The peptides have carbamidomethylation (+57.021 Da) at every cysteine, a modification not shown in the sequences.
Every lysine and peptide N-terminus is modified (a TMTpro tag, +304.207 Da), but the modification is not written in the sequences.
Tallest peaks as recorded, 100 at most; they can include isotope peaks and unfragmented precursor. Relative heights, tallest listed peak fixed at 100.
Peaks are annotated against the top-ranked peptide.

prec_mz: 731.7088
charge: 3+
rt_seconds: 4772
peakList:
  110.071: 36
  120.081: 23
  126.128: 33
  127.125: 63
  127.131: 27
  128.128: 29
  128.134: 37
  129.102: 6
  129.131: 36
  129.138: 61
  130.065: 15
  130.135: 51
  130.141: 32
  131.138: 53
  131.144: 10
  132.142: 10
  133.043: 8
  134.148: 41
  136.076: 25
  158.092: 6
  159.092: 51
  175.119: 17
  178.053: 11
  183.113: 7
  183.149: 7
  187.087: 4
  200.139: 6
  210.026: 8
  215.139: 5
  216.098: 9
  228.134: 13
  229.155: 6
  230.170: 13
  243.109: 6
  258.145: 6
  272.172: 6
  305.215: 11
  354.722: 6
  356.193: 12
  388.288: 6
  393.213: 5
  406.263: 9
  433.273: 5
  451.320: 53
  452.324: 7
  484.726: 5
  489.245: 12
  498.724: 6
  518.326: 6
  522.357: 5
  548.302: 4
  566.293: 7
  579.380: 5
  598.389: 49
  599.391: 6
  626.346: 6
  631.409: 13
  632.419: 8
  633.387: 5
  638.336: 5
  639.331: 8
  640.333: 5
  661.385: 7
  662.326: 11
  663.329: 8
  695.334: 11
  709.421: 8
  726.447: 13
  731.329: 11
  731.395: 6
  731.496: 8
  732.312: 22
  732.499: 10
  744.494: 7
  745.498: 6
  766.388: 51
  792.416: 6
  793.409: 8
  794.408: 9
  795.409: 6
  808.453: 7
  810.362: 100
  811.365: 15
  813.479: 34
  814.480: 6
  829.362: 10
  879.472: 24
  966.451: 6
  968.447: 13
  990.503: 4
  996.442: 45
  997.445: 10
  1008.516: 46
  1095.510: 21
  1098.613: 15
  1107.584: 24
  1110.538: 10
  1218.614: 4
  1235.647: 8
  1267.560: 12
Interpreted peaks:
b4+	810.362
reporter	127.125
reporter	129.138
y1+	451.320
reporter	131.138
reporter	130.135
Imm-W	159.092
y2+	598.389
b5+	996.442
reporter	134.148
reporter	128.134
reporter	129.131
y4+	813.479
reporter	126.128
reporter	130.141
reporter	128.128
reporter	127.131
Imm-F	120.081
b6+	1095.510
y7+	1098.613
b4+ iso1	811.365
a5+	968.447
y3+	726.447
b8+	1267.560
b3+	695.334
intact tag	305.215
reporter	131.144
reporter	132.142
b5+ iso1	997.445
b1+	406.263
Imm-C(cam)	133.043
y3-NH3+	709.421
b2+	566.293
y1+ iso1	452.324
y4+ iso1	814.480
y2+ iso1	599.391
internal GIS	258.145
Likeliest peptide: TCEDWVDGISQFK
How sure: 0.99
Mods: only the fixed ones
Calculated monoisotopic mass: 2192.1069 Da
Precursor error: -1.1 ppm
Intensity explained: 61%
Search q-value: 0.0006
Source protein: Serine hydrolase BPHL (Bphl, Q8R164)
Protein positions: 205-217
Stretches of unproven order: D7-G8

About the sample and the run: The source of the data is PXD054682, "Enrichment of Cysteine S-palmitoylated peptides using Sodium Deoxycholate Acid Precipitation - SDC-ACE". Organisms in this study: Acyrthosiphon pisum and Mus musculus. Carbonate membrane enrichment, NEM blocking of free cysteines, Lys-C/trypsin digestion, TMTpro labelling, SDC acid precipitation, DTT de-palmitoylation and iodoacetamide alkylation, high-pH RP fractionation into 20 fractions; nanoLC C18, Orbitrap Exploris 480, HCD. Recorded for this sample: material: tissue membrane protein fraction (pooled TMT mix of six tissues); tmt channels: kidney, heart, brain, liver, brown adipose tissue, white adipose tissue (2 replicates each), tissue mixture; extract: SDC-ACE enriched de-palmitoylated peptides; method: TMTpro labelling, high pH RP fractionation, Orbitrap Exploris 480, HCD; fraction: high pH fraction 04. Digestion protease: trypsin. For these spectra the fragmentation method was HCD.